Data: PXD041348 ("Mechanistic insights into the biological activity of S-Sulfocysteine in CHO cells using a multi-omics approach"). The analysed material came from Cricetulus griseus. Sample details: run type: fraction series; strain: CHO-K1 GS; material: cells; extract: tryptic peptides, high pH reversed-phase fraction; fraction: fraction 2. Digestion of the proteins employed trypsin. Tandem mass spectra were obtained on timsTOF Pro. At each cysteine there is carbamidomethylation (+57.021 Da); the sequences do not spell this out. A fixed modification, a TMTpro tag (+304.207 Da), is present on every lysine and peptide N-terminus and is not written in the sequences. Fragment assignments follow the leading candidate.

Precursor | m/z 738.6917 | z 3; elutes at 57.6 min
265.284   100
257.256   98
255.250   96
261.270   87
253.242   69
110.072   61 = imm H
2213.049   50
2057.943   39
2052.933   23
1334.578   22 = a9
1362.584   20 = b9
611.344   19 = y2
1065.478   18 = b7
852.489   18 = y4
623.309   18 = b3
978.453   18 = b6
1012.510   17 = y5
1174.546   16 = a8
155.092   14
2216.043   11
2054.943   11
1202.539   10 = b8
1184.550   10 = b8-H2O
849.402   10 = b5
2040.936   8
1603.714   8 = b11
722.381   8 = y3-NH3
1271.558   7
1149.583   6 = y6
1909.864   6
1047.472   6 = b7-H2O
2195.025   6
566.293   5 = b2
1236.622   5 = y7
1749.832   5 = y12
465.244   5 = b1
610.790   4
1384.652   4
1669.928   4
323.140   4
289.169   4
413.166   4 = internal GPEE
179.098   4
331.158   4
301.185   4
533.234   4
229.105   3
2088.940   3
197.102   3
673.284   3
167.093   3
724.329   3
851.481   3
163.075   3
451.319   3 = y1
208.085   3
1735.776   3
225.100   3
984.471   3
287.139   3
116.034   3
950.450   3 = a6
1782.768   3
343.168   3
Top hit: CTGPEESHCLQCK
Confidence in the match: 0.99
Monoisotopic mass: 2213.0524 Da; Precursor error: +0.4 ppm; Matched intensity: 31%; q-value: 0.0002; From protein: protein disulfide-isomerase (Creld1, G3GX32); Location: 221-233; Taxon: Cricetulus griseus; Observed mass: 2213.053 Da; Order taken from the database: P4-E5, L10-Q11